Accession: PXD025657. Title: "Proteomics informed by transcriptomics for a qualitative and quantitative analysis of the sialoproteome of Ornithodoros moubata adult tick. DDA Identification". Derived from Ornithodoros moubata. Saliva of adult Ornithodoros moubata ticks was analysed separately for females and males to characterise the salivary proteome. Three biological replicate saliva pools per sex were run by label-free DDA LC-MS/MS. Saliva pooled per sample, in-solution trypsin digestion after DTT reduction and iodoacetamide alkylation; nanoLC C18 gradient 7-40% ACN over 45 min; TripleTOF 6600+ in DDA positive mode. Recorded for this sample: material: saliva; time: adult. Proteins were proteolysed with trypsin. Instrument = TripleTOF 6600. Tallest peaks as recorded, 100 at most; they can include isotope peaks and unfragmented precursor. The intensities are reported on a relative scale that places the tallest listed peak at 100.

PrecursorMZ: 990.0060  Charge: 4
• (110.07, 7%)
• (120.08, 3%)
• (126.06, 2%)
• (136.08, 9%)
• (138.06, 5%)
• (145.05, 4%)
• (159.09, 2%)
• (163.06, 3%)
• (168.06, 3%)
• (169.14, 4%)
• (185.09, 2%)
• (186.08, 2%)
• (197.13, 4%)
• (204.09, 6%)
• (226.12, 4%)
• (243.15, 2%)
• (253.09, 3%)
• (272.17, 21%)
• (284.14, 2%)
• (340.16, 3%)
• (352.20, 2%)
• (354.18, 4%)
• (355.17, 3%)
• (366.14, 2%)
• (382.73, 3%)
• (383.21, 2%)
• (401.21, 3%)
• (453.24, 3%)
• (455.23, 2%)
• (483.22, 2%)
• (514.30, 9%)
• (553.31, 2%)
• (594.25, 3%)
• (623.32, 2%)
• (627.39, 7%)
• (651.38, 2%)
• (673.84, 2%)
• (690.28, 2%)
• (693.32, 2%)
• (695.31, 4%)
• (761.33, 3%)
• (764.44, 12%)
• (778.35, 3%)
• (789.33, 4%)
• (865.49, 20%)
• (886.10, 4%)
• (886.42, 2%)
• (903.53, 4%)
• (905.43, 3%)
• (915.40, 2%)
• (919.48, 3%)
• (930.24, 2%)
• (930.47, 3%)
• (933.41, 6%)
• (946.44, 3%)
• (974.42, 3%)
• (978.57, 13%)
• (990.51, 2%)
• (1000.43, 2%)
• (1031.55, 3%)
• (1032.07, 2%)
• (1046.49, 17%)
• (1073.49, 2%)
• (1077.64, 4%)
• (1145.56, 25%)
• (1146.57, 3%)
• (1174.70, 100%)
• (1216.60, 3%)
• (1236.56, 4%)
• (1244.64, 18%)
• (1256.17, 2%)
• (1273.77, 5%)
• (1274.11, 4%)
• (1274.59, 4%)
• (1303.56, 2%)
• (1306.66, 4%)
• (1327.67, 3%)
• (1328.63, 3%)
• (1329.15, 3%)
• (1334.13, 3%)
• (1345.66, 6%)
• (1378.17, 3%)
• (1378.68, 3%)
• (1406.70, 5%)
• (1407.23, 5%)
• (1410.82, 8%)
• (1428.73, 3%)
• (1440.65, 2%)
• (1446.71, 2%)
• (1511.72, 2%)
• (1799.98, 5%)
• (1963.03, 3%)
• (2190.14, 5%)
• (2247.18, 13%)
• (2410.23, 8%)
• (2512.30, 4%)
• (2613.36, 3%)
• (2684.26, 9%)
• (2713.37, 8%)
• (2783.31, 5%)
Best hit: [Gln->pyro-Glu]-QEPQQTTHLVVTTTYGQVYHHDHVPVITHLLEPR (confidence 99%)
PTMs: cyclisation to pyroglutamate on the N-terminus
Molecular formula: C178H270N50O53
Matched intensity: 74%
Bonds covered: 26 of 33
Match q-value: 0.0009
Protein match: Lipoprotein (A0A1Z5KX70)
Residues: 615-648
Species: Ornithodoros moubata
Order not fixed by the main ion series: Q1-Q5, T7-H8, P33-R34
Labelled peaks:
mz,ion
110.07,imm(H)
136.08,imm(Y)
197.13,internal VP
226.12,internal PQ
253.09,internal HD
272.17,y2
352.20,internal THL
354.18,internal PQQ
382.73,y6++
401.21,y3
453.24,internal TTHL
455.23,internal PQQT
483.22,internal EPQQ
514.30,y4
594.25,b5
627.39,y5
695.31,b6
764.44,y6
778.35,b7-H2O
865.49,y7
915.40,b8-H2O
933.41,b8
978.57,y8
1031.55,y17++
1046.49,b9
1077.64,y9
1145.56,b10
1146.57,b10 isotope
1174.70,y10
1216.60,b21++
1244.64,b11
1256.17,y21++
1273.77,y11
1306.66,y22++
1327.67,b12-H2O
1328.63,b12-NH3
1334.13,b23-NH3++
1345.66,b12
1410.82,y12
1428.73,b13-H2O
1446.71,b13
1799.98,y15
1963.03,y16
2190.14,y18
2247.18,y19
2410.23,y20
2684.26,b23
2713.37,y23
2783.31,b24